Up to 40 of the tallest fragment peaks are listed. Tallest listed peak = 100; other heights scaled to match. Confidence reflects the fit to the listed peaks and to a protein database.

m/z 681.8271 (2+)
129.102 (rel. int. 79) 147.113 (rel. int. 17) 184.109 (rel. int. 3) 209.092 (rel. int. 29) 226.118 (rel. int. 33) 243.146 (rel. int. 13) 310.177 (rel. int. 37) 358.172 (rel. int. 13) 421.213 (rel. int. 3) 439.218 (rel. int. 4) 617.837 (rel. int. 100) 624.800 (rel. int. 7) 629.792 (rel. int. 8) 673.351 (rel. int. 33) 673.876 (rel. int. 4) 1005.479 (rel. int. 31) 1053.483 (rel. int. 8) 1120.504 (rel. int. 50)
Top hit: NKDGSWHVEYK
Match probability: 0.99
Also possible: none
Modified residues: none; Intensity explained: 63%; Cleavages seen: 6 of 10; Source protein: Probable malate:quinone oxidoreductase 2 (mqo2, Q88NF9); Protein's organism: Pseudomonas putida; Order not fixed by the main ion series: G4-V8
Peak identities: 129.102 -> y1-H2O, 1120.504 -> y9, 310.177 -> y2, 226.118 -> b2-NH3, 1005.479 -> y8, 147.113 -> y1, 358.172 -> b3, 243.146 -> b2, 1053.483 -> b9, 624.800 -> y10^2, 439.218 -> y3, 421.213 -> y3-H2O

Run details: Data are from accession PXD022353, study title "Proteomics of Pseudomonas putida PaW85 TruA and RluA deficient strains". Sample source (organism): Pseudomonas putida KT2440. Sample details: strain: PaW85 (KT2440 isogenic); material: whole cells; genotype: wild type; medium: M9 glucose + casamino acids; time: mid-log phase. Digestion: trypsin. Data acquired on LTQ Orbitrap XL.